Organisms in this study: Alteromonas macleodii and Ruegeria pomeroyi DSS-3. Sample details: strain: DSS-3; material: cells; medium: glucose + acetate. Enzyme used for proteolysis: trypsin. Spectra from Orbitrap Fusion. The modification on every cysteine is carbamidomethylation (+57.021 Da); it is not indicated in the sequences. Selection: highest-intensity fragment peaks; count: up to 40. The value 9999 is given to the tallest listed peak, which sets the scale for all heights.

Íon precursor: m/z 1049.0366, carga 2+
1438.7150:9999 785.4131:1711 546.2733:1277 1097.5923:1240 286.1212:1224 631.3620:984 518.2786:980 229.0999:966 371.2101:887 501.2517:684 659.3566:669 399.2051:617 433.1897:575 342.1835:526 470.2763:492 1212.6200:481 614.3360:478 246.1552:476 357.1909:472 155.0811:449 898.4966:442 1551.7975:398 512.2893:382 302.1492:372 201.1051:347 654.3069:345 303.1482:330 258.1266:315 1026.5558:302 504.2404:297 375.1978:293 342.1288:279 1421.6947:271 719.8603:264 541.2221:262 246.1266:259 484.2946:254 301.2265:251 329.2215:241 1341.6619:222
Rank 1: LFGPMIPEDAQLPAIEEAR [high, 99%]
Monoisotopic mass: 2096.0612 Da | Protein match: C4-dicarboxylate transport transcriptional regulatory protein DctD (dctD-1, Q5LS76) | Residues: 215-233 | Neutral mass: 2096.059 Da | Residues the ladder does not order: L1-M5, P13-I15, A18-R19
Identified fragments: 155.0811 = int. GP, 201.1051 = int. PM-CO, 229.0999 = int. PM, 246.1552 = y(2), 286.1212 = int. GPM, 302.1492 = int. FGP, 342.1288 = int. PED, 342.1835 = int. PMI, 357.1909 = y(3)-H2O, 375.1978 = y(3), 399.2051 = int. GPMI, 433.1897 = int. FGPM, 504.2404 = y(4), 518.2786 = a(5), 541.2221 = int. PEDAQ, 546.2733 = b(5), 631.3620 = a(6), 654.3069 = int. PEDAQL, 659.3566 = b(6), 719.8603 = y(13)²⁺, 785.4131 = y(7), 898.4966 = y(8), 1026.5558 = y(9), 1097.5923 = y(10), 1212.6200 = y(11), 1341.6619 = y(12), 1421.6947 = y(13)-NH3, 1438.7150 = y(13), 1551.7975 = y(14)